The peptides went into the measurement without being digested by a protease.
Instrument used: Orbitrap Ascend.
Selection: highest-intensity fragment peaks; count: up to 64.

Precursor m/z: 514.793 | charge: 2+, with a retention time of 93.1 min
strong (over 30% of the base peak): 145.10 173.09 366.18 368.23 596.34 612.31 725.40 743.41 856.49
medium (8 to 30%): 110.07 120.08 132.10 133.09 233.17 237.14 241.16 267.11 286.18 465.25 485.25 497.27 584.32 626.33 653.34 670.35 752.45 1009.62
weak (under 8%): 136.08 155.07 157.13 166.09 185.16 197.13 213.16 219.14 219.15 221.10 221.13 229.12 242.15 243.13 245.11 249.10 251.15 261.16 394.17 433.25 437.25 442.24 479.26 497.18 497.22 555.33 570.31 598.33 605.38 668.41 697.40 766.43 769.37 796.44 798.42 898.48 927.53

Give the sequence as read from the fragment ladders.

Precursor at m/z 514.793 and 2+, hence neutral mass 1027.571 Da.

From the C-terminus, the y series, with water plus one proton (19.018) as its origin:
y1 132.10: +113.08 = L/I
y3 368.23: +236.13 = tentatively H + V, order unknown
y4 497.27: +129.04 = E
y5 596.34: +99.07 = V
y6 743.41: +147.07 = F
y7 856.49: +113.08 = L/I
y8 927.53: +71.04 = A
Step from the final y ion to the whole peptide (MH+): 101.05 = T

b series, N-terminal residue first, counted from a proton (1.007):
b2 173.09: +172.08 = tentatively A + T, order unknown
b3 286.18: +113.09 = L/I
b4 433.25: +147.07 = F
b? 798.42: +365.17 = a gap, left open
Whole peptide (MH+, less water) minus the last b ion: 212.15 = tentatively L/I + V, order unknown

Between the cleavages of b 798.42 and y 368.23, by the precursor mass: 137.06 = H
Between the cleavages of b 798.42 and y 132.10, by the precursor mass: 99.07 = V

This spectrum was matched to TALFVEHVL, which has a computed mass of 1027.570 Da. The ladders do not distinguish L from I.

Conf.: 99%
Peaks accounted for:
- y1, 132.10
- y3, 368.23
- y4, 497.27
- y5, 596.34
- y6, 743.41
- y7, 856.49
- y8, 927.53
- b2, 173.09
- b3, 286.18
- b4, 433.25
- b7, 798.42
- y2-H2O, 213.16
- y4-H2O, 479.26
- y6-H2O, 725.40
- a2, 145.10
- VE internal, 229.12
- LF-CO internal, 233.17
- HV internal, 237.14
- EH-H2O internal, 249.10
- LF internal, 261.16
- EH internal, 267.11
- VEH internal, 366.18
- VEHV internal, 465.25
- H immonium, 110.07
- F immonium, 120.08